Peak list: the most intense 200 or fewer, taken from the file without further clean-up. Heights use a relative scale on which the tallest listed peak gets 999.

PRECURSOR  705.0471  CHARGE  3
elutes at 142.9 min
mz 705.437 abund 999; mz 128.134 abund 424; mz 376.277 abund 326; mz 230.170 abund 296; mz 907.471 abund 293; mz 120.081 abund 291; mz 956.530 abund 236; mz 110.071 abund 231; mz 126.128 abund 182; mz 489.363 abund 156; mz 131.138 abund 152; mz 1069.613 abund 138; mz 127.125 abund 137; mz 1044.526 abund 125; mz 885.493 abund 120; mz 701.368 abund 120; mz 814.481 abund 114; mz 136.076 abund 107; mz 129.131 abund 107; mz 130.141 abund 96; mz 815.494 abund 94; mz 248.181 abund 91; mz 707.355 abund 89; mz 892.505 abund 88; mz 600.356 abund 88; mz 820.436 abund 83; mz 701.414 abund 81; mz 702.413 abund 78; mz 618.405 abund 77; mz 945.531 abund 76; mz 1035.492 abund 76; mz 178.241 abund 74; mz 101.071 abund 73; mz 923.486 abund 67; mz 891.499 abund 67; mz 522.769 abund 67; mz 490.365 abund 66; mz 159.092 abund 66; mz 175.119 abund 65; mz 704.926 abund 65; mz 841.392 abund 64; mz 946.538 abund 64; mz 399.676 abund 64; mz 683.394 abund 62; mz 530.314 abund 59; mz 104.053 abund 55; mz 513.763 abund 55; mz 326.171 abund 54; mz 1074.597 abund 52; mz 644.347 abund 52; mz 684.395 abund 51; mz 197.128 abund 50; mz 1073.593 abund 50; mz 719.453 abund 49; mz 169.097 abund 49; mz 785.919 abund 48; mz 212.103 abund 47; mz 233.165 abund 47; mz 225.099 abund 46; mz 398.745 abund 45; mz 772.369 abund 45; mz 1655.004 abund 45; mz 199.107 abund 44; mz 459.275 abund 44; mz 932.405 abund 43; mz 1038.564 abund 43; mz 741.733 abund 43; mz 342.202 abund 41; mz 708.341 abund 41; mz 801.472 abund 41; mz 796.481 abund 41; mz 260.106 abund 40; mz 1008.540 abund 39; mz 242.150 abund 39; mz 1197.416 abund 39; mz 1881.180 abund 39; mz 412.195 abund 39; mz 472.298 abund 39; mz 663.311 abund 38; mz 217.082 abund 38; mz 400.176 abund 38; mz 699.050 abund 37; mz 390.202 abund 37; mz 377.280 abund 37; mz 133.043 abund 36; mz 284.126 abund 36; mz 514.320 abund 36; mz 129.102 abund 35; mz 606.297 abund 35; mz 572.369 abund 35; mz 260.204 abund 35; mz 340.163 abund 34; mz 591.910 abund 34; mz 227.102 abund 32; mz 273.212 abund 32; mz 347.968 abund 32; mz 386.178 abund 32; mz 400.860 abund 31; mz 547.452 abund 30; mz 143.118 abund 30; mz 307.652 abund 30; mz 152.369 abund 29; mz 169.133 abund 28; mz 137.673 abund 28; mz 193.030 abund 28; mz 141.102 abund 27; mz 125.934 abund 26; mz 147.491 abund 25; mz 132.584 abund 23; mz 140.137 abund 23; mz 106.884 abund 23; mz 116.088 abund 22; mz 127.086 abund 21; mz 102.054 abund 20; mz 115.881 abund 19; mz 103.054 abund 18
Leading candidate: (+229.16)-VEADGLAALHSLTAC(+57.02)LSR (99%)
Chemical formula: C87[13C]4H154N25[15N]O29S; Monoisotopic mass: 2112.1200 Da; Precursor error: -0.3 ppm; Intensity explained: 35%; Cleavages seen: 10 of 17; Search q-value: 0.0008; Taxon: Felis catus; Neutral mass: 2112.119 Da; Order not fixed by the main ion series: V1-D4, L6-A7, A14-S17
Peak labels: 102.054 -> Imm-E, 110.071 -> Imm-H, 126.128 -> tag reporter, 127.125 -> tag reporter, 128.134 -> tag reporter, 129.131 -> tag reporter, 130.141 -> tag reporter, 131.138 -> tag reporter, 133.043 -> Imm-C(cam), 175.119 -> y1, 230.170 -> whole tag, 242.150 -> int(GLA), 513.763 -> y9-H2O++, 522.769 -> y9++, 606.297 -> y5, 644.347 -> b4, 699.050 -> p-H2O+++, 701.368 -> b5, 707.355 -> y6, 820.436 -> y7, 885.493 -> b7, 907.471 -> y8, 956.530 -> b8, 1044.526 -> y9, 1069.613 -> b9

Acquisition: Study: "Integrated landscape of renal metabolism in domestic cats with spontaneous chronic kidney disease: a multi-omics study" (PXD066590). The analysed material came from Felis catus. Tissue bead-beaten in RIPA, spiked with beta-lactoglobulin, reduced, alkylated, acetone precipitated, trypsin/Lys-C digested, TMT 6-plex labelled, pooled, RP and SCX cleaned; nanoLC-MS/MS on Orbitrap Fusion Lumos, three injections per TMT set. Experimental condition: material: kidney medulla. Cleaved with trypsin. Analysis was carried out on Orbitrap Fusion Lumos.